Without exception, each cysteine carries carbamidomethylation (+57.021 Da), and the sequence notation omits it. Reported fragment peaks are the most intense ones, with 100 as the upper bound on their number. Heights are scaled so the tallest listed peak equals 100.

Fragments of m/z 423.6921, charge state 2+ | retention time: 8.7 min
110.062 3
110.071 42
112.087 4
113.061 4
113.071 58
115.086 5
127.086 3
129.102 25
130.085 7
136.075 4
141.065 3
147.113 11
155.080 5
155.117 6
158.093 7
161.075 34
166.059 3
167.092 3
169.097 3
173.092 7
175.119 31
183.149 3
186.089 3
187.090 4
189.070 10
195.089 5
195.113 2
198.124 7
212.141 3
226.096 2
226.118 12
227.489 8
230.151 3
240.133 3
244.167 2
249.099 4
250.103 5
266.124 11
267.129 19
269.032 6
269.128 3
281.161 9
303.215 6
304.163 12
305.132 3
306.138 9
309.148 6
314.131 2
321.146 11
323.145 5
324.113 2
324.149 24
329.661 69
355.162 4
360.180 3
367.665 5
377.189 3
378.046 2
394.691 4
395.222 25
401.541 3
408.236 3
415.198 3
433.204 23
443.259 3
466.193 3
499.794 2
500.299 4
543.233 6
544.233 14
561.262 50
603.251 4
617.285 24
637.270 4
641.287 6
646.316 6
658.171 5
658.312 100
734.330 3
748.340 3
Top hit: GMPQEER, 99%
PTMs: none; Calculated mass: 845.3702 Da; Bond coverage: 5 of 6; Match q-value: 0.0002; Residues the ladder does not order: G1-M2
Interpreted peaks:
| m/z | ion |
|---|---|
| 112.087 | imm R-NH3 |
| 158.093 | y1-NH3 |
| 161.075 | a2 |
| 175.119 | y1 |
| 189.070 | b2 |
| 198.124 | internal PQ-CO |
| 226.118 | internal PQ |
| 304.163 | y2 |
| 321.146 | y5-NH3 2+ |
| 329.661 | y5 2+ |
| 355.162 | internal PQE |
| 415.198 | y3-H2O |
| 433.204 | y3 |
| 544.233 | y4-NH3 |
| 561.262 | y4 |
| 641.287 | y5-NH3 |
| 658.312 | y5 |

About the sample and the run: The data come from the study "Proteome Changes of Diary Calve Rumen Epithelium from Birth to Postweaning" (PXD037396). organism=Bos taurus. The sample: strain: Holstein; material: rumen epithelium. Cleaved with trypsin. Instrument and fragmentation method: Q Exactive HF, HCD.